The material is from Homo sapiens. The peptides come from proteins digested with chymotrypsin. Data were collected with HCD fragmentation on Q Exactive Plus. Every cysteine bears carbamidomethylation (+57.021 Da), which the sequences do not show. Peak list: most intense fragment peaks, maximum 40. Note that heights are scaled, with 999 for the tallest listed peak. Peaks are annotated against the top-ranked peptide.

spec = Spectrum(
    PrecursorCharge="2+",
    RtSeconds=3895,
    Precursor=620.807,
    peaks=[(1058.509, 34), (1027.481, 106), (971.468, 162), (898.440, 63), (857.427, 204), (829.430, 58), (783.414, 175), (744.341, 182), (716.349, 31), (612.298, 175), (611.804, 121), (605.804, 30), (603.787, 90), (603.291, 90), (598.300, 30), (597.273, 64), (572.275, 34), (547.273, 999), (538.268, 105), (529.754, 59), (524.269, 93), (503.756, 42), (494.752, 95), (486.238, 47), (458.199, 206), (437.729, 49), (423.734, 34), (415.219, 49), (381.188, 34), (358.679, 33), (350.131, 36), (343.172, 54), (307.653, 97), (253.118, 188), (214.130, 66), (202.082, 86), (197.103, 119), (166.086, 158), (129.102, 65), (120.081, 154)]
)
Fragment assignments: y1 +F 166.086; y2 +S 253.118; y6 783.414; y7 +D 898.440; y8 +E 1027.481; b2 +GR 214.130; b3 +E 343.172; b4 +D 458.199; b5++ +R 307.653; b6++ +F 381.188; b7++ +L 437.729; b8++ +N 494.752; b9++ +S 538.268; y3-NH3 350.131; b2-NH3 197.103; b5-NH3 597.273; b6-NH3 744.341; b7-NH3 857.427; b8-NH3 971.468; b8-NH3++ 486.238; b9-NH3 1058.509; b9-NH3++ 529.754; prec-H2O++ 611.804; prec-NH3++ 612.298; internal-NS 202.082; immonium F 120.081
Leading candidate: GREDRFLNSF, probability 99%
PTMs: none
Formula: C54H81N17O17
Share of listed intensity explained: 63%
Backbone bonds with an ion: 8 of 9
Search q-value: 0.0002
From protein: NADH dehydrogenase [ubiquinone] 1 alpha subcomplex subunit 9, mitochondrial (NDUFA9, Q16795)
Protein positions: 208-217
Protein's organism: Homo sapiens
Observed mass: 1239.599 Da